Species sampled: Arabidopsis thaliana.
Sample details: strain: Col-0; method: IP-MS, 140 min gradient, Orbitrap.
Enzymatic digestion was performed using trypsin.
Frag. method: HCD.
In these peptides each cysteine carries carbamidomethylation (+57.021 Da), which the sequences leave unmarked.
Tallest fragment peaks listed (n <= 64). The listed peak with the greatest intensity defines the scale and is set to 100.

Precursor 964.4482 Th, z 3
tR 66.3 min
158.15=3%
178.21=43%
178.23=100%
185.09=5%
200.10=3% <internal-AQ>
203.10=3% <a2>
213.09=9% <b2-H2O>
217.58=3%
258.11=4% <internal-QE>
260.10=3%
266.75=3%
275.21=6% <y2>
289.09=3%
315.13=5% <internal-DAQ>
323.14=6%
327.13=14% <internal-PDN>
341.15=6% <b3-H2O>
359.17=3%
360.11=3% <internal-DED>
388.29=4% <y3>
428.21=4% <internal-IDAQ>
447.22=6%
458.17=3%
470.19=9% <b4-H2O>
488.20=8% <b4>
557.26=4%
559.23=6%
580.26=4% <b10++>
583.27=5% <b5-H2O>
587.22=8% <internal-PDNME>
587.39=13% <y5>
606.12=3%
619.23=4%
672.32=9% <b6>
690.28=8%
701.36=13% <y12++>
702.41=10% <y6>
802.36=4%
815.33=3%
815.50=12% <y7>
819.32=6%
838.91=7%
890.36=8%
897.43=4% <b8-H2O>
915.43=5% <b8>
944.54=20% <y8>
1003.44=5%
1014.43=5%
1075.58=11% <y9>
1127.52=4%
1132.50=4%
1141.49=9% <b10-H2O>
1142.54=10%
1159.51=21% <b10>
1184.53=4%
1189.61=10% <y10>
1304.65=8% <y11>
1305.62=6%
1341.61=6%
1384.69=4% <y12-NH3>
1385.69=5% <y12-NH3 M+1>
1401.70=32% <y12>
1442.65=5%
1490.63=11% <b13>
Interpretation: ETQELAKDEDMAEPDNMEIDAQIKK
Posterior probability: 99%
Modified residues: none | Elemental formula: C119H195N31O48S2 | Monoisotopic mass: 2890.3212 Da | Mass error: +0.5 ppm | Cleavages seen: 14 of 24 | Observed mass: 2890.323 Da | Order not fixed by the main ion series: E1-E4, L5-A6, K7-D8, E9-D10, M11-E13, A21-Q22